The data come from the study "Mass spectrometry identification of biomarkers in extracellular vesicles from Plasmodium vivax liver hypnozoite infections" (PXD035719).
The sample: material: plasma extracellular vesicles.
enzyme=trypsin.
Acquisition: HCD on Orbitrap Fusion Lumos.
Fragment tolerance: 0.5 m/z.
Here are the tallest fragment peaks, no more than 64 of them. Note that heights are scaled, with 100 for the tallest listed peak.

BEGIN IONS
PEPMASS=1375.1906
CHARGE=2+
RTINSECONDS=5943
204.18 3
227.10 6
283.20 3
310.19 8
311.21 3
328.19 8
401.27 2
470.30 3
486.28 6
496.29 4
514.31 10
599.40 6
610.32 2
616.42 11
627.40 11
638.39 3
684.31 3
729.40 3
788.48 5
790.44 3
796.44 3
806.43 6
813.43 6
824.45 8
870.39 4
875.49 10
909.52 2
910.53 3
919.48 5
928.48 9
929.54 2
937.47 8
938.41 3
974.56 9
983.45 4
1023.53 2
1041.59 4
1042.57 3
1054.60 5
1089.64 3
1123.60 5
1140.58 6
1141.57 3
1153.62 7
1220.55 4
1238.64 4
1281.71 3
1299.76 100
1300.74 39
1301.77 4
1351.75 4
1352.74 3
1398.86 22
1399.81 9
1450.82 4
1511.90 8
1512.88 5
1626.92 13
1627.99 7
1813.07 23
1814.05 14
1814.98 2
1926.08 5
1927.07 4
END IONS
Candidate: YFPETWIWDLVPLDVSGDGELAVK
Confidence: 99%
Modified residues: none; Molecular formula: C131H189N27O38; Monoisotopic mass: 2748.3687 Da; Bond coverage: 13 of 23; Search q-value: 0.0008; Neutral mass: 2748.367 Da; Order not shown by the fragments: Y1-F2, P3-T5, P12-L13, G17-D18, G19-K24
Annotation: y13 1299.76 | y13 13C 1300.74 | y17 1813.07 | y14 1398.86 | y17 13C 1814.05 | y16 1626.92 | y6 616.42 | y9 875.49 | y14 13C 1399.81 | y10 974.56 | y15 1511.90 | b6 824.45 | b7 937.47 | y16 13C 1627.99 | b6-H2O 806.43 | y6-NH3 599.40 | y15 13C 1512.88 | y8 788.48 | y18 1926.08 | b7-H2O 919.48 | b8 1123.60 | y18 13C 1927.07 | b11 1450.82 | b10 1351.75 | b9-H2O 1220.55 | b9 1238.64 | a2 283.20 | b5 638.39 | y11 1089.64 | a6 796.44 | b2 311.21 | b10 13C 1352.74 | y13-H2O 1281.71 | b7 13C 938.41 | a7 909.52 | a5 610.32